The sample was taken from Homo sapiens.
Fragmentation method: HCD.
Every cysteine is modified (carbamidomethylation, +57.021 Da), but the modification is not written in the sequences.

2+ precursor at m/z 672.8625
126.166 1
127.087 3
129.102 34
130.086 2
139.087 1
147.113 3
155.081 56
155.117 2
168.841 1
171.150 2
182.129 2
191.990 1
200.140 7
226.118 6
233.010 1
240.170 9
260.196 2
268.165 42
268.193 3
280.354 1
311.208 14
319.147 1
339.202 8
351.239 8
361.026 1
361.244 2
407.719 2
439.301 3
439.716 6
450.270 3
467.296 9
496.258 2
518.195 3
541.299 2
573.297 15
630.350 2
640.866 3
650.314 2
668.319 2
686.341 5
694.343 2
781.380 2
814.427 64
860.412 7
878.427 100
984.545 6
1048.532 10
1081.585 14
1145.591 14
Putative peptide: KAPGIPSGM(ox)ETLK
ID confidence: 99%
Chemical formula: C58H101N15O19S | Calculated monoisotopic mass: 1343.7119 Da | Error: -1.1 ppm | Matched intensity: 74% | Order taken from the database: K1-A2, G8-E10
Interpreted peaks:
126.166 1 unassigned
127.087 3 unassigned
129.102 34 y1-H2O
130.086 2 y1-NH3
139.087 1 unassigned
147.113 3 y1
155.081 56 unassigned
155.117 2 unassigned
168.841 1 unassigned
171.150 2 unassigned
182.129 2 b2-H2O
191.990 1 unassigned
200.140 7 b2
226.118 6 APG internal
233.010 1 unassigned
240.170 9 unassigned
260.196 2 y2
268.165 42 PGI internal
268.193 3 unassigned
280.354 1 unassigned
311.208 14 unassigned
319.147 1 unassigned
339.202 8 APGI internal
351.239 8 unassigned
361.026 1 unassigned
361.244 2 y3
407.719 2 y8-CH4SO 2+
439.301 3 a5
439.716 6 y8 2+
450.270 3 b5-NH3
467.296 9 b5
496.258 2 y9 2+
518.195 3 unassigned
541.299 2 y11-CH4SO 2+
573.297 15 y11 2+
630.350 2 unassigned
640.866 3 prec-CH4SO 2+
650.314 2 unassigned
668.319 2 unassigned
686.341 5 unassigned
694.343 2 y6
781.380 2 y7
814.427 64 y8-CH4SO
860.412 7 y8-H2O
878.427 100 y8
984.545 6 unassigned
1048.532 10 y10
1081.585 14 y11-CH4SO
1145.591 14 y11